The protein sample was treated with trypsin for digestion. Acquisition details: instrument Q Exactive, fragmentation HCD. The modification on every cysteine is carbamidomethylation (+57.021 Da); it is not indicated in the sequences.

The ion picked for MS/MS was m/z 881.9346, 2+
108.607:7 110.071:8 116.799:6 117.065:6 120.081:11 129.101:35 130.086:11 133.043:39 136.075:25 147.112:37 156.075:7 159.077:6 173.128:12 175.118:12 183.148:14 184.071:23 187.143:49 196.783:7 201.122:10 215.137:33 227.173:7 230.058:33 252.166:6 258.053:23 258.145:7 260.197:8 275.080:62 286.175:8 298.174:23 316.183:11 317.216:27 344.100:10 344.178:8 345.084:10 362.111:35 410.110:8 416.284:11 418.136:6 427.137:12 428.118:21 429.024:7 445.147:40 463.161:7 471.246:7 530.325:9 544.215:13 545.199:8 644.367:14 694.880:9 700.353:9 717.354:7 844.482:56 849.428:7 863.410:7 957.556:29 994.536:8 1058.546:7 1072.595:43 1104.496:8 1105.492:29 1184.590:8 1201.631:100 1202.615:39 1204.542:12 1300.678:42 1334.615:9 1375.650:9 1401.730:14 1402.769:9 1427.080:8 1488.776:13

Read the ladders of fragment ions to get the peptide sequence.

The 2+ precursor ion, m/z 881.9346, has neutral mass 1761.855 Da.

The y-ion series, read from the C-terminus, with a start of 19.018 (water plus a proton):
y1 147.112: +128.094 = K
y2 260.197: +113.085 = L/I
y3 317.216: +57.019 = G
y4 416.284: +99.068 = V
y5 530.325: +114.041 = N
y6 644.367: +114.042 = N
y8 844.482: +200.115 = a gap, perhaps L/I + S, or T + V
y9 957.556: +113.074 = L/I
y10 1072.595: +115.039 = D
y11 1201.631: +129.036 = E
y ion 1488.776: +287.145 = a gap, perhaps M + R, or T + W
Last y ion to MH+: 274.09 = a gap, perhaps C(+57.02) + N

From the N-terminus, the b series, with one proton (1.007) as its origin:
b2 275.080: +274.073 = a gap, perhaps C(+57.02) + N
b3 362.111: +87.031 = S
b4 463.161: +101.050 = T

Given the precursor mass, the b ion at 463.161 and the y ion at 1201.631 break bonds that are 99.08 apart: V

Partial sequence: <274.073>STVEDL<200.115>NNVGLK. L is written for L/I.

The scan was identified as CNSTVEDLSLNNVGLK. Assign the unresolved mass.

C(cam)N weighs 274.074, for the gap of 274.073.
SL weighs 200.116, for the gap of 200.115.
The whole peptide comes to 1761.857 Da, against 1761.855 measured.

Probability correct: 99%
Annotation:
ion	m/z
y1-H2O+	129.10
y1-NH3+	130.09
a1+	133.04
y1+	147.11
TV-CO internal	173.13
TV internal	201.12
b2-NH3+	258.05
y2+	260.20
b2+	275.08
y3+	317.22
b3-H2O+	344.10
b3-NH3+	345.08
b3+	362.11
y4+	416.28
b4-H2O+	445.15
b4+	463.16
y5+	530.33
b5-H2O+	544.22
b5-NH3+	545.20
y6+	644.37
y8+	844.48
y9+	957.56
y10+	1072.60
y11+	1201.63
y14+	1488.78